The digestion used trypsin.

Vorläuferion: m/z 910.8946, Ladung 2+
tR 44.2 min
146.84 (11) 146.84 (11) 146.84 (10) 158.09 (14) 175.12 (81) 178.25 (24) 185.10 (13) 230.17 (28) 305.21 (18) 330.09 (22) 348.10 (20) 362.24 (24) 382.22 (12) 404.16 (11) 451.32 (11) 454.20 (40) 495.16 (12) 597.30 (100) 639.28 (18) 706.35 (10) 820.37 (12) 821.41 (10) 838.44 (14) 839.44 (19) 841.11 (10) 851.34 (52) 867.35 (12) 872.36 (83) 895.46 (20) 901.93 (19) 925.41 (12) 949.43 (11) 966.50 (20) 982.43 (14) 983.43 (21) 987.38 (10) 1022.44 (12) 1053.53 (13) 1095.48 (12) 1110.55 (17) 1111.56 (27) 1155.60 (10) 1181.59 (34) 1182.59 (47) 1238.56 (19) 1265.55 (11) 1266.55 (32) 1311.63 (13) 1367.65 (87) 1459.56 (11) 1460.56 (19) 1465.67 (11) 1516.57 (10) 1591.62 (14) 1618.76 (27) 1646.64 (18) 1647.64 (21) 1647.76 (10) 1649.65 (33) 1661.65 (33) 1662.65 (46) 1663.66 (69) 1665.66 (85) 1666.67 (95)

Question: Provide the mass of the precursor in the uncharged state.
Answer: 1819.775 Da, the result of (m/z minus 1.00728) times 2.

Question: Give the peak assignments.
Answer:
y5: 597.30
y7: 872.36
y1: 175.12
b1: 362.24
y12 13C: 1460.56
intact tag: 305.21
y1-NH3: 158.09
y12: 1459.56
b6: 949.43
y8: 987.38
b4: 706.35

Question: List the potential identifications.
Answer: [TMTpro]-GPSC[Carbamidomethyl]QDC[Carbamidomethyl]DTGYTR
Match confidence: 99%

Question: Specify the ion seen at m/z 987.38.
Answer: The m/z 987.38 peak is y8, meaning the last 8 residues (DCDTGYTR), charge 1+.